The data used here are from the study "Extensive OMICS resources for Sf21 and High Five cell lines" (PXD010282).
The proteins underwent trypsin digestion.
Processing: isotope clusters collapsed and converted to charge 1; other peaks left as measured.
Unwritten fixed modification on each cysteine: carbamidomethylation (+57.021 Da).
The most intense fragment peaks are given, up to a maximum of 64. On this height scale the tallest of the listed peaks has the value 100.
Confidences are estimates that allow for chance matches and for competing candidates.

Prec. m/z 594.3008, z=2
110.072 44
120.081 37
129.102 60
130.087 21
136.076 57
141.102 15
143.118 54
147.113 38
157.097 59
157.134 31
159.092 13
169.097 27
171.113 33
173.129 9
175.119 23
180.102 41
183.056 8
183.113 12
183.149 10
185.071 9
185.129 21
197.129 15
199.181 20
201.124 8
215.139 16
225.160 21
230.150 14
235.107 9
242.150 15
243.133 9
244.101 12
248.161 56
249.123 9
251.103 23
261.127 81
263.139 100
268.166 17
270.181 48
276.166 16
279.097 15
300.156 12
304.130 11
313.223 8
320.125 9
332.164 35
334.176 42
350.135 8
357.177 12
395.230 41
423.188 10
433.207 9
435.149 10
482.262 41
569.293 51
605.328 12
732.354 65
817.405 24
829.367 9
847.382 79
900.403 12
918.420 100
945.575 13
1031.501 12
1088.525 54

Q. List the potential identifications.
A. VGLADYSSFTK
Reliability: very strong

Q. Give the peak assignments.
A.
y8	918.420
y7	847.382
y6	732.354
a2	129.102
b2	157.097
imm Y	136.076
y2	248.161
y10	1088.525
internal-GL-28	143.118
y5	569.293
b3	270.181
y3	395.230
y4	482.262
y1	147.113
imm F	120.081
internal-GL	171.113
internal-LA-28	157.134
internal-YS	251.103
y1-17	130.087
internal-LA	185.129
internal-GLA	242.150
internal-DY	279.097
y2-18	230.150
y8-18	900.403
internal-LAD	300.156
internal-GLAD	357.177
y9	1031.501
internal-SSFT	423.188
y7-18	829.367
internal-FT	249.123
internal-SF	235.107
internal-ADY	350.135